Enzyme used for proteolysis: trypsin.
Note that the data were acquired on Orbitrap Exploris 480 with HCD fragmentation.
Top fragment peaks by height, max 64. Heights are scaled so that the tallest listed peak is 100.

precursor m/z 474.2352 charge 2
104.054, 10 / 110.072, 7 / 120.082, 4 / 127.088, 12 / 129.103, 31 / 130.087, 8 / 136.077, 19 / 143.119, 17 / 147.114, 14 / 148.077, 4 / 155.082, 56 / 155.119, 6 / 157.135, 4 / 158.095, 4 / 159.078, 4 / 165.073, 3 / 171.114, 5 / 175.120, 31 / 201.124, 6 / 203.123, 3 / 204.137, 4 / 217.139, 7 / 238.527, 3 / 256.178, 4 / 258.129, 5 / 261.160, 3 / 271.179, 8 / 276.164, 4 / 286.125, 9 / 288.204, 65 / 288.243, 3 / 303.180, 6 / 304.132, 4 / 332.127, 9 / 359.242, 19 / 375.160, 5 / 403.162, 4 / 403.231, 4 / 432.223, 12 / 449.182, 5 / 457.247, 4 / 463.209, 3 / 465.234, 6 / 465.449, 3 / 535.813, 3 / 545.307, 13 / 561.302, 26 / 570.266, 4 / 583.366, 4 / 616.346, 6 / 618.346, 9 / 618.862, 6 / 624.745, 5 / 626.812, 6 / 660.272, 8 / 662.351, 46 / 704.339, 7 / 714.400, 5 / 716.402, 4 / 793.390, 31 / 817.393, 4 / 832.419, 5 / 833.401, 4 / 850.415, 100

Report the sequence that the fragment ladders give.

A neutral mass of 946.456 Da follows from the precursor at m/z 474.2352 with charge 2+.

y series, C-terminal end first, starting from the mass of water plus a proton (19.018):
y1 175.120: +156.102 = R
y2 288.204: +113.084 = L/I
y3 403.231: +115.027 = D
y5 561.302: +158.071 = perhaps A + S, or G + T (order unknown)
y6 662.351: +101.049 = T
y7 793.390: +131.039 = M
y8 850.415: +57.025 = G
From the final y ion to the whole peptide (MH+): 97.05 = P

b series (read from the N-terminus; start 1.007, a proton):
b2 155.082: +154.075 = perhaps G + P (order unknown)
b3 286.125: +131.043 = M
b(n) 660.272: +374.147 = residues left unassigned
Gap from the last b ion to MH+ - H2O: 269.18 = perhaps L/I + R (order unknown)

What the steps support is PGMT[gap 158.071]DLR; they leave the rest open. L is written for L/I.

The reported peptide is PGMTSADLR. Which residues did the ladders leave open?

SA accounts for the 158.071 gap (calc. 158.069).
Whole peptide: calculated 946.454 Da, measured 946.456.

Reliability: almost certain, 99%
Fragment ions: 175.120 -> y1 +R, 288.204 -> y2 +L, 403.231 -> y3 +D, 561.302 -> y5 +SA, 662.351 -> y6 +T, 793.390 -> y7 +M, 850.415 -> y8 +G, 155.082 -> b2 +PG, 286.125 -> b3 +M, 660.272 -> b7, 158.095 -> y1-NH3, 271.179 -> y2-NH3, 457.247 -> y4-NH3, 127.088 -> a2, 258.129 -> a3, 465.234 -> precursor-H2O++, 159.078 -> int. SA, 104.054 -> immonium M